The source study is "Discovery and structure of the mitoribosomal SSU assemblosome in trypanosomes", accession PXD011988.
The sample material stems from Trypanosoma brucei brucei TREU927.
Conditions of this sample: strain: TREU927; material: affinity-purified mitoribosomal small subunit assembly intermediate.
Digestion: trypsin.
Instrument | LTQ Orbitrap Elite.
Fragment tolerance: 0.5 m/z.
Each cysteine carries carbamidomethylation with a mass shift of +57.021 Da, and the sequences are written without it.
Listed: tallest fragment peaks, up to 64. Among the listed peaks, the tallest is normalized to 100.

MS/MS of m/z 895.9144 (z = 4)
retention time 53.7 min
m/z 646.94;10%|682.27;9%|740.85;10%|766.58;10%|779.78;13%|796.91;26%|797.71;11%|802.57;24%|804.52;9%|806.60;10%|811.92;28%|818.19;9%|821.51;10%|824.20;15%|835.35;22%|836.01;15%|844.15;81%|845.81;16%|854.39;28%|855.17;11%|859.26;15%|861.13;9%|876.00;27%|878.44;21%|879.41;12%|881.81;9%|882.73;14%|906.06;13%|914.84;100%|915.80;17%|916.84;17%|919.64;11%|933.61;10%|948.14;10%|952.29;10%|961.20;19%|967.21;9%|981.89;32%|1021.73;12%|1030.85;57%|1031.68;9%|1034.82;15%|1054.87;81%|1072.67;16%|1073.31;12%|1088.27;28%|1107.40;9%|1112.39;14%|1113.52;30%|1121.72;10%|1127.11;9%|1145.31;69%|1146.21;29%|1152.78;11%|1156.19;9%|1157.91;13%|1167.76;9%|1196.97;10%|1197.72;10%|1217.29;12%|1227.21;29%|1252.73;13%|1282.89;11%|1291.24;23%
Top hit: HSTVEQTAM(ox)QYNDPMSLVEMPDDGLTREELK
ID confidence: 70%
Next best: HSTVEQTAMQYNDPMSLVEM(ox)PDDGLTREELK (10%); HSTVEQTAMQYNDPM(ox)SLVEMPDDGLTREELK (5%)
Protein match: Methyltransferase (Tb11.02.2710, Q385R2); Position in protein: 911-941; Taxon: Trypanosoma brucei; Measured neutral mass: 3579.628 Da
Marked peaks for the first candidate: 981.89 y17++, 1030.85 y18++, 1088.27 y19++, 1145.31 y20++, 682.27 b6, 854.39 b8, 646.94 b11++